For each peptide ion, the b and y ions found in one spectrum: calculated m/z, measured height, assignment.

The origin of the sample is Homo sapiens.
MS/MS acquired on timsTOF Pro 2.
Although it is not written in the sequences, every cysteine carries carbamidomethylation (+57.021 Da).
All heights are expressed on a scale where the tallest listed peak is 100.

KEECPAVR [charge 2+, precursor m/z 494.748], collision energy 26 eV
- 345.224, 76 y3
- 387.187, 100 b3
- 442.277, 54 y4
- 602.308, 50 y5
- 731.350, 36 y6
- 814.376, 77 b7
- 860.393, 69 y7

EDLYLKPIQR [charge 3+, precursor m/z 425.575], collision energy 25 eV
- 321.208, 64 y5 2+
- 358.161, 38 b3
- 377.750, 49 y6 2+
- 416.262, 34 y3
- 459.282, 70 y7 2+
- 513.314, 100 y4
- 515.824, 53 y8 2+
- 550.803, 4 b9 2+
- 641.409, 65 y5
- 754.493, 35 y6

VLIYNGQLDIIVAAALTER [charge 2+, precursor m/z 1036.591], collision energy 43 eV
- 405.209, 94 y3
- 489.307, 77 b4
- 518.293, 53 y4
- 589.330, 49 y5
- 603.350, 60 b5
- 660.367, 44 y6
- 660.372, 100 b6
- 731.405, 51 y7
- 788.430, 55 b7
- 830.473, 23 y8
- 943.557, 70 y9
- 1016.541, 32 b9
- 1056.641, 42 y10
- 1171.668, 38 y11
- 1284.752, 39 y12
- 1412.811, 44 y13
- 1667.973, 51 b16

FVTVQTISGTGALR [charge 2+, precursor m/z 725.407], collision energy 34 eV
- 348.192, 6 b3
- 416.262, 47 y4
- 447.260, 28 b4
- 517.309, 41 y5
- 574.331, 21 y6
- 575.319, 13 b5
- 661.363, 64 y7
- 676.366, 54 b6
- 774.447, 100 y8
- 789.451, 30 b7
- 875.495, 51 y9
- 876.483, 58 b8
- 1003.553, 72 y10
- 1102.621, 41 y11
- 1203.669, 26 y12

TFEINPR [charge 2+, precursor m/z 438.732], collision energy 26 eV
- 249.123, 14 b2
- 272.172, 13 y2
- 386.215, 12 y3
- 491.250, 4 b4
- 499.299, 10 y4
- 628.341, 100 y5
- 775.410, 2 y6

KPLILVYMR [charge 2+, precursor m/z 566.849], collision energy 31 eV
- 452.323, 51 b4
- 568.291, 54 y4
- 664.476, 100 b6
- 681.375, 94 y5
- 794.459, 39 y6
- 907.543, 43 y7
- 1004.596, 72 y8

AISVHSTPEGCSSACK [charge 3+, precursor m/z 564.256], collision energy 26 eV
- 348.687, 54 b7 2+
- 378.181, 68 y3
- 385.152, 73 y7 2+
- 397.214, 61 b8 2+
- 461.735, 82 b9 2+
- 465.213, 54 y4
- 490.246, 63 b10 2+
- 498.200, 72 y9 2+
- 508.288, 38 b5
- 552.245, 47 y5
- 570.261, 41 b11 2+
- 595.320, 47 b6
- 660.769, 60 y12 2+
- 692.812, 79 b14 2+
- 696.367, 33 b7
- 712.275, 31 y6
- 753.819, 100 y14 2+
- 769.297, 65 y7
- 810.361, 26 y15 2+
- 898.339, 38 y8
- 922.463, 46 b9
- 995.392, 49 y9
- 1139.515, 10 b11

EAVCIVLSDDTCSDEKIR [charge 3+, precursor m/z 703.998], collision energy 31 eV
- 460.186, 45 b4
- 545.341, 41 y4
- 573.270, 39 b5
- 660.367, 32 y5
- 663.286, 57 y11 2+
- 672.339, 43 b6
- 719.828, 100 y12 2+
- 747.400, 21 y6
- 769.362, 70 y13 2+
- 825.904, 53 y14 2+
- 905.919, 64 y15 2+
- 907.430, 48 y7
- 955.453, 48 y16 2+
- 990.972, 72 y17 2+
- 1325.564, 27 y11

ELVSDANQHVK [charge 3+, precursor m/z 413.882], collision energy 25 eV
- 243.134, 34 b2
- 348.693, 60 y6 2+
- 383.240, 20 y3
- 406.206, 71 y7 2+
- 449.723, 52 y8 2+
- 499.257, 67 y9 2+
- 625.342, 41 y5
- 696.379, 100 y6
- 898.438, 31 y8

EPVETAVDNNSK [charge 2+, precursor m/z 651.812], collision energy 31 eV
- 348.188, 68 y3
- 462.231, 66 y4
- 577.258, 62 y5
- 627.298, 32 b6
- 676.326, 35 y6
- 747.363, 43 y7
- 848.411, 100 y8
- 977.453, 32 y9
- 1076.522, 44 y10

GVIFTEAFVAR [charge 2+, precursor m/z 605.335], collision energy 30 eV
- 246.156, 100 y2
- 492.293, 84 y4
- 563.330, 45 y5
- 692.373, 62 y6
- 718.377, 52 b7
- 793.420, 48 y7
- 865.445, 28 b8
- 940.489, 67 y8

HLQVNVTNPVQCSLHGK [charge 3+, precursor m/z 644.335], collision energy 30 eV
- 346.198, 90 b6 2+
- 379.209, 60 b3
- 396.722, 71 b7 2+
- 454.277, 63 y4
- 464.737, 63 y8 2+
- 478.277, 35 b4
- 502.270, 69 b9 2+
- 513.263, 84 y9 2+
- 541.309, 35 y5
- 570.285, 66 y10 2+
- 592.320, 74 b5
- 620.809, 81 y11 2+
- 691.389, 51 b6
- 695.848, 75 b12 2+
- 701.340, 61 y6
- 727.364, 58 y13 2+
- 792.436, 75 b7
- 829.398, 100 y7
- 864.436, 60 b15 2+
- 906.479, 85 b8
- 928.467, 44 y8
- 1025.520, 66 y9
- 1102.600, 50 b10
- 1139.563, 30 y10
- 1240.610, 37 y11

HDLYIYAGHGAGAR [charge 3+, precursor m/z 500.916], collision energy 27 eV
- 253.093, 51 b2
- 284.651, 100 y6 2+
- 348.680, 99 y8 2+
- 366.177, 23 b3
- 431.236, 49 y5
- 529.241, 41 b4
- 568.286, 53 y11 2+
- 568.295, 31 y6
- 625.316, 36 y7
- 642.325, 29 b5
- 682.341, 92 y13 2+
- 696.354, 24 y8
- 805.388, 42 b6
- 859.417, 78 y9
- 972.501, 29 y10
- 1127.527, 34 b10
- 1135.564, 34 y11

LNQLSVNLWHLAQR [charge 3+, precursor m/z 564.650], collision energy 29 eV
- 228.134, 74 b2
- 356.193, 74 b3
- 405.722, 85 y6 2+
- 462.264, 76 y7 2+
- 469.277, 25 b4
- 519.286, 80 y8 2+
- 568.820, 100 y9 2+
- 612.336, 68 y10 2+
- 624.358, 62 y5
- 668.878, 56 y11 2+
- 732.907, 61 y12 2+
- 789.929, 83 y13 2+
- 810.437, 70 y6
- 1037.564, 11 y8
- 1223.664, 34 y10